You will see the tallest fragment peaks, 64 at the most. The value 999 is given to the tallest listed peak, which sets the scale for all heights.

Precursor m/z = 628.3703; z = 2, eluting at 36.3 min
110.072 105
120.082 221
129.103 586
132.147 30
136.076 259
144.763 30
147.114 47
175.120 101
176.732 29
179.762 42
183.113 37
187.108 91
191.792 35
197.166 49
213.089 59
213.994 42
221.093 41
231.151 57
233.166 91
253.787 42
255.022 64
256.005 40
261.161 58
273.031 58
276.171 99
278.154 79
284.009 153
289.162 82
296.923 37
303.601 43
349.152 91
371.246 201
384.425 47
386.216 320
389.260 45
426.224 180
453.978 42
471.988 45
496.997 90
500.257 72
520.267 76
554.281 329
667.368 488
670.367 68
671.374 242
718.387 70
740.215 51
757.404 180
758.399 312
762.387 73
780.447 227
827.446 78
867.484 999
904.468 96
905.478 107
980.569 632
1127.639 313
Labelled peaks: 175.120 = y1 +R | 289.162 = y2 +N | 426.224 = y3 +H | 554.281 = y4 +Q | 667.368 = y5 +L | 780.447 = y6 +L | 867.484 = y7 +S | 980.569 = y8 +I | 1127.639 = y9 +F | 276.171 = b2 +KF | 389.260 = b3 +I | 371.246 = b3-18 | 233.166 = FI-28 internal | 261.161 = FI internal | 110.072 = immonium H | 120.082 = immonium F
Interpretation: KFISLLQHNR, 99%
PTMs: none
Chemical formula: C57H94N18O14
Mass error: +5.1 ppm
Bond coverage: 9 of 9
From protein: dTDP-D-glucose 4,6-dehydratase (TGDS, O95455)
Protein positions: 209-218
Residues the ladder does not order: none

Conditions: The biological material was derived from Homo sapiens. Fragmentation: HCD.